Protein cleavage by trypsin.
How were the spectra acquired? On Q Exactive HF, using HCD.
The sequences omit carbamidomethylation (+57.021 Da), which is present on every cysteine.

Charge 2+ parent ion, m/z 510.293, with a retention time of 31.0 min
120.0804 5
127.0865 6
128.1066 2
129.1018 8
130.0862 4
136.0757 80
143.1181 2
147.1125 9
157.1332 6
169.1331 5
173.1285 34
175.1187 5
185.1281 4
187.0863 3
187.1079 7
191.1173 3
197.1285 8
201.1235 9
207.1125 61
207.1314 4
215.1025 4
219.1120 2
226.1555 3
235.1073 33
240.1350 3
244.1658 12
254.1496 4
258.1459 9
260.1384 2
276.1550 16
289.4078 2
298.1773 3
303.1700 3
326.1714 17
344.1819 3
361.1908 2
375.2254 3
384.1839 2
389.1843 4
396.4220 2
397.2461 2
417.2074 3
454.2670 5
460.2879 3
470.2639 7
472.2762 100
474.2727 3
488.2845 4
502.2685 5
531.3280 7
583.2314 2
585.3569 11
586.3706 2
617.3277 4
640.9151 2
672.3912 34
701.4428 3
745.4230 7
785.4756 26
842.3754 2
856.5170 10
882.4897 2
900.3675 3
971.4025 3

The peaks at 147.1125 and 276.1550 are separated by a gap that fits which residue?
The match is glutamate (E): gap 129.0425, residue mass 129.0426.

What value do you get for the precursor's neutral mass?
1018.571 Da, where the mass equals 2 times (m/z − 1.00728).

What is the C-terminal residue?
K, lysine.

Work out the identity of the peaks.
129.1018 [y1-H2O], 130.0862 [y1-NH3], 136.0757 [Imm-Y], 147.1125 [y1], 157.1332 [internal AI-CO], 169.1331 [internal PV-CO], 173.1285 [internal IS-CO], 185.1281 [internal AI], 197.1285 [internal PV], 201.1235 [internal IS], 207.1125 [a2], 235.1073 [b2], 258.1459 [y2-H2O], 276.1550 [y2], 298.1773 [internal SIP], 326.1714 [internal PVE], 375.2254 [y3], 397.2461 [internal SIPV], 454.2670 [y4-H2O], 472.2762 [y4], 585.3569 [y5], 672.3912 [y6], 785.4756 [y7], 856.5170 [y8]

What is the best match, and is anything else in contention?
YAISIPVEK
Probability correct: 99%
Runners-up: -

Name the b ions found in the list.
b2.